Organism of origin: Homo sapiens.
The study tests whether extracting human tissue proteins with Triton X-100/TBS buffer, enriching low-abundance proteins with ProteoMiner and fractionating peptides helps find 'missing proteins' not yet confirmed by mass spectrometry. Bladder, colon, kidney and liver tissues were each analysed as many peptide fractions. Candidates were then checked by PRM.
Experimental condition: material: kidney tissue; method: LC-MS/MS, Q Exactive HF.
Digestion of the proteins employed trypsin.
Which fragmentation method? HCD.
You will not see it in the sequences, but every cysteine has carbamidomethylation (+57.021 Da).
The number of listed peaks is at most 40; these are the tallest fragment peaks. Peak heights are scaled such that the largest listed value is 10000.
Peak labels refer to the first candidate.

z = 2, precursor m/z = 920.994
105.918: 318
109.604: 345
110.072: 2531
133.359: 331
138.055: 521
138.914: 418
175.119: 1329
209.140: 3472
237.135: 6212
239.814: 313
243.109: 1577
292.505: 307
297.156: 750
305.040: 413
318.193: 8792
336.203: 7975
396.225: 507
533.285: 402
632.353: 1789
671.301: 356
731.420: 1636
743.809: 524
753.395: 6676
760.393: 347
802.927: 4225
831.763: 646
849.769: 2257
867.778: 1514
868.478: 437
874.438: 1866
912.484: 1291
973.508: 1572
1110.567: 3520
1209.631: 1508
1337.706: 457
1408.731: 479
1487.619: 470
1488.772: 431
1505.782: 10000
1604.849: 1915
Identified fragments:
mz,ion
175.119,y(1)
760.393,y(8)
874.438,y(9)
973.508,y(10)
1110.567,y(11)
1209.631,y(12)
1408.731,y(14)
1505.782,y(15)
753.395,y(15)++
1604.849,y(16)
802.927,y(16)++
237.135,b(2)
336.203,b(3)
632.353,b(6)
731.420,b(7)
868.478,b(8)
318.193,b(3)-H2O
209.140,a(2)
912.484,precursor-NH3++
297.156,internal PAQ
396.225,internal VPAQ
533.285,internal PAQVH
110.072,imm H
ID: HVVPAQVHVNGGALASER - secure, 99%
Mods: none
Molecular formula: C79H129N27O24
Calculated monoisotopic mass: 1839.9704 Da
Cleavages seen: 9 of 17
Protein: Tensin-1 (TNS1, Q9HBL0)
Position in protein: 604-621
Species: Homo sapiens
Observed mass: 1839.973 Da
Residues whose order the peaks leave open: H1-V2, A5-Q6, G11-E17